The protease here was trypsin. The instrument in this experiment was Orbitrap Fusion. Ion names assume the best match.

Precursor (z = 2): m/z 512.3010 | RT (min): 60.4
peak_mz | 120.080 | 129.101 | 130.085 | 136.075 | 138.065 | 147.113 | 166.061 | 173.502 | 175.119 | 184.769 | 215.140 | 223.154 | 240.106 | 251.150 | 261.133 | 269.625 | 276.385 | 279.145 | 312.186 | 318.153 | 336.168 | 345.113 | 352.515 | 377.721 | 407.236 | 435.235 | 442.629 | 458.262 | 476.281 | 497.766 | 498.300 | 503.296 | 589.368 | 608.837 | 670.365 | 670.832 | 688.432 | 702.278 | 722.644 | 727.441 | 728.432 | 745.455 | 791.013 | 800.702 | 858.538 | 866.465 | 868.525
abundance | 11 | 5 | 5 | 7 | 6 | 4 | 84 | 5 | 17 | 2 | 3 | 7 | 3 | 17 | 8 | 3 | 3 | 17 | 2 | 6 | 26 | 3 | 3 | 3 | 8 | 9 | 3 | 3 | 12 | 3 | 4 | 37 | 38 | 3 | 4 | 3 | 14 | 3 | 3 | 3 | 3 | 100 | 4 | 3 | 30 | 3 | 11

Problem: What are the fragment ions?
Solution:
- 175.12: y1 +R
- 476.28: y4 +STL
- 589.37: y5 +L
- 688.43: y6 +V
- 745.46: y7 +G
- 858.54: y8 +L
- 166.06: b1 +(+27.99)-H
- 279.15: b2 +L
- 336.17: b3 +G
- 435.24: b4 +V
- 727.44: y7-18
- 728.43: y7-17
- 261.13: b2-18
- 318.15: b3-18
- 138.07: a1
- 251.15: a2
- 503.30: precursor-18^2+
- 215.14: internal TL

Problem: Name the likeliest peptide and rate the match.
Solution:
1. (+27.99)-HLGVLSTLR - fairly confident